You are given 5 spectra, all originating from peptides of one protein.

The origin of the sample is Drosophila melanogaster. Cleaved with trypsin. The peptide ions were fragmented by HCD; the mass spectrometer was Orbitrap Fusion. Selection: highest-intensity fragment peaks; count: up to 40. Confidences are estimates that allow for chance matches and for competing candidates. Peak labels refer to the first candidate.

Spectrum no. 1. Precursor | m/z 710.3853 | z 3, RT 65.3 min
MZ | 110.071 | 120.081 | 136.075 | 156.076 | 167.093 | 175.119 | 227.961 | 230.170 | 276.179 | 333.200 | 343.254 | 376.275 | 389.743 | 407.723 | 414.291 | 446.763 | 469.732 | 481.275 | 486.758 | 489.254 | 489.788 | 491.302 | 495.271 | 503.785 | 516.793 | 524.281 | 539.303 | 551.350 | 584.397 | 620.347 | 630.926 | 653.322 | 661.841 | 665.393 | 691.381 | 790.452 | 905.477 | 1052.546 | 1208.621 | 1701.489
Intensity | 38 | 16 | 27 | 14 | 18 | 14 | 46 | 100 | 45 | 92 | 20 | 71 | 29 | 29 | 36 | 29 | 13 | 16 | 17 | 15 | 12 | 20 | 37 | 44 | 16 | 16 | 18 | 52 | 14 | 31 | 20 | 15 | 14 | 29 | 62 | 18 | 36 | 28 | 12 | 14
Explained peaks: y1 376.275, y2 491.302, y3 620.347, y4 691.381, y5 790.452, y6 905.477, y7 1052.546, b2 414.291, b3 551.350, b3^2 276.179, b4 665.393, b4^2 333.200, b5^2 389.743, b6^2 446.763, b7^2 503.785, b8^2 539.303, b7-NH3^2 495.271, b10-NH3^2 661.841, imm H 110.071, imm F 120.081, cleaved tag 230.170
Putative IDs:
- [TMT6plex]-AIHNLNNAFDVAEDK[TMT6plex] [high, 98%]

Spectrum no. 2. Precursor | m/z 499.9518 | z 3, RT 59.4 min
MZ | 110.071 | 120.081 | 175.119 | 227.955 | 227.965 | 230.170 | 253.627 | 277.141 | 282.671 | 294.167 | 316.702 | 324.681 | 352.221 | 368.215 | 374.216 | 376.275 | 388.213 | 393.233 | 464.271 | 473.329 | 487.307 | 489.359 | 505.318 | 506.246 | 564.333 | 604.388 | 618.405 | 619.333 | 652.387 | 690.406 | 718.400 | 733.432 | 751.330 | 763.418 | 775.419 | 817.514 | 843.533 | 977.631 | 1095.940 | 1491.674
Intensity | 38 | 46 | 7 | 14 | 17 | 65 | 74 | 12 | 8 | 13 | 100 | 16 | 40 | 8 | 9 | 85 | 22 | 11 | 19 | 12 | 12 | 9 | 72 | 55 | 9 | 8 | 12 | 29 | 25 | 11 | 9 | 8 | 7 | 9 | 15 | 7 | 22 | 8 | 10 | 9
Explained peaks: y1 376.275, y2 505.318, y3 652.387, b2 294.167, b4 506.246, b4^2 253.627, b5 619.333, b6 718.400, y2-H2O 487.307, y4-NH3 763.418, b2-NH3 277.141, a6 690.406, imm H 110.071, imm F 120.081, cleaved tag 230.170
Putative IDs:
- HRPDLVQFEK[TMT6plex] [high, 99%]

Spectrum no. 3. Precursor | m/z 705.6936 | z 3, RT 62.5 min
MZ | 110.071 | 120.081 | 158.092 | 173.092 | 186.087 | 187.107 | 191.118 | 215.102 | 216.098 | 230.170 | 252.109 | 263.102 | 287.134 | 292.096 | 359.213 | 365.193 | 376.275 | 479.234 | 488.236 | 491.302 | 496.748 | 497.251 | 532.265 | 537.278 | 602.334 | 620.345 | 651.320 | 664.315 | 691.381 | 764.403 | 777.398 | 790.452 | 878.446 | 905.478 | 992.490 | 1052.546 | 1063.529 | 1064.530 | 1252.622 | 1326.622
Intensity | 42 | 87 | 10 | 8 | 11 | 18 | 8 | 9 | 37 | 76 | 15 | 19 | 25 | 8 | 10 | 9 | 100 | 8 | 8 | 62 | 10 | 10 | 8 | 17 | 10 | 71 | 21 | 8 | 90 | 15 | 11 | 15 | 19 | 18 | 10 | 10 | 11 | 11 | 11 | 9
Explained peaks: y1 376.275, y2 491.302, y3 620.345, y4 691.381, y5 790.452, y6 905.478, y7 1052.546, b2 216.098, b3 287.134, b5 537.278, b6 651.320, b7 764.403, b8 878.446, b9 992.490, b9^2 496.748, b10 1063.529, b10^2 532.265, y3-H2O 602.334, b9-NH3^2 488.236, NA-CO internal 158.092, NA internal 186.087, DV-CO internal 187.107, DV internal 215.102, HN internal 252.109, FD internal 263.102, IHN internal 365.193, HNLN internal 479.234, imm H 110.071, imm F 120.081, cleaved tag 230.170, b9^2 13C 497.251, b10 13C 1064.530
Putative IDs:
- TNAIHNLNNAFDVAEDK[TMT6plex] [high, 99%]

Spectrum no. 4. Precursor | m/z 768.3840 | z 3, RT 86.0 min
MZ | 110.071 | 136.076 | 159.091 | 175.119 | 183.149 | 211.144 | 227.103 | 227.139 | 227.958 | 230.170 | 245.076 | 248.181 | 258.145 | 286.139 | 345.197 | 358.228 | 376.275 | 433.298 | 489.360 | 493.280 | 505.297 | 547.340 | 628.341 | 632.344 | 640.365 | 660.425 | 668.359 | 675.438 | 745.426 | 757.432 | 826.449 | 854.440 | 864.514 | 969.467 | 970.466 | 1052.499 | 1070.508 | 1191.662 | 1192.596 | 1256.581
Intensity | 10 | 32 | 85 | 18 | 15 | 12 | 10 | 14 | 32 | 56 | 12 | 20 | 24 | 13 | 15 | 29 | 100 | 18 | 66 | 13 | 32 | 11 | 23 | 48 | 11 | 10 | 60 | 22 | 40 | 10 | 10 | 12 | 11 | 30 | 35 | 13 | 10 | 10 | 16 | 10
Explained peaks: y1 376.275, y2 489.360, y3 675.438, b1 358.228, b2 505.297, b3 668.359, b4 854.440, b5 969.467, b6 1070.508, b8 1256.581, b6-H2O 1052.499, a3 640.365, a4 826.449, DE internal 245.076, imm Y 136.076, imm W 159.091, cleaved tag 230.170, b5 13C 970.466
Putative IDs:
- [TMT6plex]-QFYWDTADEENWIK[TMT6plex] [high, 99%]

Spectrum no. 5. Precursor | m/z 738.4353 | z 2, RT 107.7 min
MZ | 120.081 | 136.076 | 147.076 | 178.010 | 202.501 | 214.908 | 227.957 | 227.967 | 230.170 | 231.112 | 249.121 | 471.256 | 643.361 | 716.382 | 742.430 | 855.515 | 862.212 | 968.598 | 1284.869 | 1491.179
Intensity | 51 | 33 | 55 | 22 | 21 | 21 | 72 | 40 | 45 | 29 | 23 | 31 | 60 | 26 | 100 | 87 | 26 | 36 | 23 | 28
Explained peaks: y1 147.076, b4 643.361, b5 742.430, b6 855.515, b7 968.598, imm F 120.081, cleaved tag 230.170
Putative IDs:
- [TMT6plex]-GNLEVLLFTLQ [high, 99%]

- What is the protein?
  Spectrin beta chain (beta-Spec, Q00963).